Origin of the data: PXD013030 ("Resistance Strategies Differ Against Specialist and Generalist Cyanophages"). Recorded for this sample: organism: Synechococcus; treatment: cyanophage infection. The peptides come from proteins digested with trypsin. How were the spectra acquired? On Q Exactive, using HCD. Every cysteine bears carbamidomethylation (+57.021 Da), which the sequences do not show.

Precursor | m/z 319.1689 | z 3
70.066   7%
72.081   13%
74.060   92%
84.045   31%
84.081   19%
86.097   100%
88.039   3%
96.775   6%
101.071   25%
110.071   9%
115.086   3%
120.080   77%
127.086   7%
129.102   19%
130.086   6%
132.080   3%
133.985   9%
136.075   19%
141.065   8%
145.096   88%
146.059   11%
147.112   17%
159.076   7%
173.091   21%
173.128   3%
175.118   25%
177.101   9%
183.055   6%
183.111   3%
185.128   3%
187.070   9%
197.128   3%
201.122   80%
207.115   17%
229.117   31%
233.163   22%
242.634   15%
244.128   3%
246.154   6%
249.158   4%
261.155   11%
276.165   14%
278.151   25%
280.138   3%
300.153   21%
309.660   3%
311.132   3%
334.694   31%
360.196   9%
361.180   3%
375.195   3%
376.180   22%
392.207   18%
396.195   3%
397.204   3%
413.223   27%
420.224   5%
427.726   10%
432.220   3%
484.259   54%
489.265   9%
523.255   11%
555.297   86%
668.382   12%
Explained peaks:
175.118 y1 +R
276.165 y2 +T
413.223 y3 +H
207.115 y3++
484.259 y4 +A
242.634 y4++
555.297 y5 +A
278.151 y5++
668.382 y6 +L
334.694 y6++
392.207 y7++ +D
427.726 y8++ +A
173.091 b2 +TA
396.195 y3-NH3
74.060 a1
145.096 a2
159.076 AD-CO internal
185.128 LA internal
187.070 AD internal
201.122 DL-CO internal
229.117 DL internal
280.138 AAH internal
300.153 ADL internal
86.097 Imm-L/I
88.039 Imm-D
110.071 Imm-H
Match: TADLAAHTR (0.99)
Mods: none; Theoretical neutral mass: 954.4883 Da; Precursor error: -3.6 ppm; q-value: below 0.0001; Residues whose order the peaks leave open: none